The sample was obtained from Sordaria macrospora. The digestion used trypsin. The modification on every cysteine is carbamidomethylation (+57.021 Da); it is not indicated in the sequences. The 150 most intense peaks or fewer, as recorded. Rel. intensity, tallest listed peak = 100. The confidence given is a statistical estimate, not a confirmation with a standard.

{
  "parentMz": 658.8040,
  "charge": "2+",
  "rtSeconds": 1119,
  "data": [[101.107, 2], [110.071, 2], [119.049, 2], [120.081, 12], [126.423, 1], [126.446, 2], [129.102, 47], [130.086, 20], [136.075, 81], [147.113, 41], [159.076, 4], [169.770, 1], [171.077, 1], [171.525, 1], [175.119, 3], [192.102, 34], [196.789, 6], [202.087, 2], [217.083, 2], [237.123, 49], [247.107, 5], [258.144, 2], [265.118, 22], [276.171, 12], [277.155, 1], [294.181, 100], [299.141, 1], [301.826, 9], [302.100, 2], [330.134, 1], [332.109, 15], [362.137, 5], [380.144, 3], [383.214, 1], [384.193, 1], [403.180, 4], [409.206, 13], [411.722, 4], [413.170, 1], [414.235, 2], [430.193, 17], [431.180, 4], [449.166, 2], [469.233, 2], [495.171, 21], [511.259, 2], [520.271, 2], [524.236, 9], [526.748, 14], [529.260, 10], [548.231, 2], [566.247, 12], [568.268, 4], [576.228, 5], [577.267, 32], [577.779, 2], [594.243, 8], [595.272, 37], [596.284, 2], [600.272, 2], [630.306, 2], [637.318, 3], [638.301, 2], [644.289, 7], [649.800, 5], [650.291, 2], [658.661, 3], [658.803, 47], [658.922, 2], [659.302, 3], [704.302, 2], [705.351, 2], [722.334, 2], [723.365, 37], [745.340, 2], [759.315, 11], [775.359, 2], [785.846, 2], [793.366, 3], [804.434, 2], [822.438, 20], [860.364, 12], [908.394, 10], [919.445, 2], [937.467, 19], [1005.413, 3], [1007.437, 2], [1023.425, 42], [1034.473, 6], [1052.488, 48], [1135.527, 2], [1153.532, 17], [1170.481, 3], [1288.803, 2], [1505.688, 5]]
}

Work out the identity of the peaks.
[(147.113, "y1 +K"), (294.181, "y2 +F"), (409.206, "y3 +D"), (524.236, "y4 +D"), (595.272, "y5 +A"), (723.365, "y6 +K"), (822.438, "y7 +V"), (411.722, "y7++"), (937.467, "y8 +D"), (469.233, "y8++"), (1052.488, "y9 +D"), (526.748, "y9++"), (1153.532, "y10 +T"), (577.267, "y10++"), (265.118, "b2 +YT"), (380.144, "b3 +D"), (495.171, "b4 +D"), (594.243, "b5 +V"), (722.334, "b6 +K"), (793.366, "b7 +A"), (908.394, "b8 +D"), (1023.425, "b9 +D"), (1170.481, "b10 +F"), (129.102, "y1-H2O"), (130.086, "y1-NH3"), (276.171, "y2-H2O"), (277.155, "y2-NH3"), (705.351, "y6-H2O"), (804.434, "y7-H2O"), (919.445, "y8-H2O"), (1034.473, "y9-H2O"), (1135.527, "y10-H2O"), (568.268, "y10-H2O++"), (247.107, "b2-H2O"), (362.137, "b3-H2O"), (576.228, "b5-H2O"), (775.359, "b7-H2O"), (1005.413, "b9-H2O"), (237.123, "a2"), (566.247, "a5"), (649.800, "precursor-H2O++"), (650.291, "precursor-NH3++"), (658.803, "precursor++"), (217.083, "int TD"), (302.100, "int ADD"), (332.109, "int TDD"), (414.235, "int DVKA"), (430.193, "int KADD"), (431.180, "int TDDV"), (449.166, "int ADDF"), (101.107, "imm(K)"), (120.081, "imm(F)"), (136.075, "imm(Y)"), (659.302, "precursor++ 13C")]

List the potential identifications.
YTDDVKADDFK, probability 99%

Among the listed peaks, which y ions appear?
y1, y2, y3, y4, y5, y6, y7, y8, y9 and y10.

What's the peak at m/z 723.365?
The ion observed at m/z 723.365 is y6. It represents the last 6 residues (KADDFK), charge 1+.

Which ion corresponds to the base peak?
The peak at m/z 294.181 is assigned to y2, which represents the last 2 residues (FK), charge 1+.